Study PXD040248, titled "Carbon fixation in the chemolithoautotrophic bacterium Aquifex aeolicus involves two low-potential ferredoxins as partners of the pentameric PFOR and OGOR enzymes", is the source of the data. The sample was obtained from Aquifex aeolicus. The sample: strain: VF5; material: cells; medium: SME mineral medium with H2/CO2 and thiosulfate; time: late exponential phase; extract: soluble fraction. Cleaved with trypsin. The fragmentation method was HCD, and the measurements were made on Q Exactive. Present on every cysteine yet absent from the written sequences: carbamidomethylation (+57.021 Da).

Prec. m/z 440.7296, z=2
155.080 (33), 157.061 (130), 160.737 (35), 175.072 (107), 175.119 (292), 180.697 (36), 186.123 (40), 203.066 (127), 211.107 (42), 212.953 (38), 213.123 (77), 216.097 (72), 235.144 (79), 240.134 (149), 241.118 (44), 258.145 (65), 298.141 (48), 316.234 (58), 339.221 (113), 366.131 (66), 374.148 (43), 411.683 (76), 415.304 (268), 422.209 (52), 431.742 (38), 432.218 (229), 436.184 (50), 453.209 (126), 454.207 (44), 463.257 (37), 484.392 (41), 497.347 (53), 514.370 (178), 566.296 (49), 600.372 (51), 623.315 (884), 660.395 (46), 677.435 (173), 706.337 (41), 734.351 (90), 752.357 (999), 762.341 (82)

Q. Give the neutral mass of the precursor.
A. Taking the proton mass 1.00728 off the m/z and then multiplying by 2 gives 879.445 Da.

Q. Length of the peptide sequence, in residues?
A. Length: 7 residues.

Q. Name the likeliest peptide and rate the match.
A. KEGLYDR
P(correct): 99%

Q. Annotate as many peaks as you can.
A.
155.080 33 none
157.061 130 none
160.737 35 none
175.072 107 none
175.119 292 y1
180.697 36 none
186.123 40 none
203.066 127 none
211.107 42 none
212.953 38 none
213.123 77 none
216.097 72 none
235.144 79 none
240.134 149 b2-H2O
241.118 44 b2-NH3
258.145 65 b2
298.141 48 b3-NH3
316.234 58 none
339.221 113 none
366.131 66 none
374.148 43 none
411.683 76 none
415.304 268 none
422.209 52 none
431.742 38 none
432.218 229 prec-NH3²⁺
436.184 50 y3-NH3
453.209 126 y3
454.207 44 none
463.257 37 none
484.392 41 none
497.347 53 none
514.370 178 none
566.296 49 y4
600.372 51 none
623.315 884 y5
660.395 46 none
677.435 173 none
706.337 41 b6
734.351 90 y6-H2O
752.357 999 y6
762.341 82 none